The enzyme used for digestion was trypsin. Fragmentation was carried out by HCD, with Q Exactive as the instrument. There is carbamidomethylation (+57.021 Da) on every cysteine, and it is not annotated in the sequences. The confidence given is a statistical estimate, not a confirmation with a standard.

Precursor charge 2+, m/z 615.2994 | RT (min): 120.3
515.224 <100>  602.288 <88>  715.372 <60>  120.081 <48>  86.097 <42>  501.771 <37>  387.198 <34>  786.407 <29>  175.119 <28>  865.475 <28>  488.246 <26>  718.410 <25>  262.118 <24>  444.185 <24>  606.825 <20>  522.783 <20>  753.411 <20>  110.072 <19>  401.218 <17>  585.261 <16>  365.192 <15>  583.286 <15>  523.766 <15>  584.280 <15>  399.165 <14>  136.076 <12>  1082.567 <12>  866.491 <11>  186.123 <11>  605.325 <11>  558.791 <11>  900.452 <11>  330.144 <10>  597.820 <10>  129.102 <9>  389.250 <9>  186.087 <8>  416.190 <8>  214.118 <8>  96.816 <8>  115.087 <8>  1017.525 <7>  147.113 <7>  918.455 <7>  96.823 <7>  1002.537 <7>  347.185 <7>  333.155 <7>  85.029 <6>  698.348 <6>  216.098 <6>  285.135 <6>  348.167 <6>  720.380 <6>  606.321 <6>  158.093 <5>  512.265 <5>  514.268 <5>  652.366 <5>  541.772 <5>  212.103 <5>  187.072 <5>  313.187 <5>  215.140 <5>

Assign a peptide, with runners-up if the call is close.
1. (-17.03)-QAFNAINTPDR 99%

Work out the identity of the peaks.
175.119 y1; 387.198 y3; 488.246 y4; 602.288 y5; 715.372 y6; 786.407 y7; 900.452 y8; 330.144 b3; 444.185 b4; 515.224 b5; 158.093 y1-NH3; 584.280 y5-H2O; 585.261 y5-NH3; 698.348 y6-NH3; 416.190 a4; 186.087 int. NA; 216.098 int. NT; 262.118 int. FN; 333.155 int. AFN; 86.097 imm(L/I); 120.081 imm(F)
Likely also present: LNHFLTDITR, charge 2, m/z 615.34; its peaks: 365.192 b3; 389.250 y3; 605.325 y5; 718.410 y6; 865.475 y7; 1002.537 y8